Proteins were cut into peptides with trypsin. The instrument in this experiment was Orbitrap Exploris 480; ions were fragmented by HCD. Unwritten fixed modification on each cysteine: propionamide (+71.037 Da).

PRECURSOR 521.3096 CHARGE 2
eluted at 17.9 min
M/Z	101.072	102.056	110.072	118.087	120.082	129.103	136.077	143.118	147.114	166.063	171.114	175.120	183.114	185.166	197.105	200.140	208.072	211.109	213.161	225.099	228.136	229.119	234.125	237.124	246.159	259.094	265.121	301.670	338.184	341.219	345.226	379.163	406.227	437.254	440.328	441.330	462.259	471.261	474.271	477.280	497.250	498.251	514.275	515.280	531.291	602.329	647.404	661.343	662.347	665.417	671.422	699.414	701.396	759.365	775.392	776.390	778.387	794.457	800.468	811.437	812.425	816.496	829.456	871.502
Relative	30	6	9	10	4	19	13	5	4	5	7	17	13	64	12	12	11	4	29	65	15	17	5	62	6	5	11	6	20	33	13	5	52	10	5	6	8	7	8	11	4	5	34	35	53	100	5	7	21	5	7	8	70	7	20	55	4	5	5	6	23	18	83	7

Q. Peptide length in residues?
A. 10 residues in total.

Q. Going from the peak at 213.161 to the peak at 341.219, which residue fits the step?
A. Subtraction gives 128.058, which matches the residue mass of glutamine (Q) (128.059).

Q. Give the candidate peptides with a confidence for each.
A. LVQVAGEVAR
Reliability: near certain, 99%
Also possible: n/a

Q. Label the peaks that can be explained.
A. imm Q 101.072; imm E 102.056; internal VA-28 143.118; internal VA 171.114; y1 175.120; a2 185.166; internal VQ-28 200.140; internal EV-18 211.109; b2 213.161; internal VQ 228.136; internal EV 229.119; y2 246.159; y6(2+) 301.670; b3 341.219; y3 345.226; y8-18(2+) 406.227; y4 474.271; y5 531.291; y6 602.329; y7 701.396; y8-17 812.425; y8 829.456
Likely also present: TYNFPQNR/2 at m/z 520.25, with b2 265.121; b3 379.163; y4 514.275; y5 661.343; y6 775.392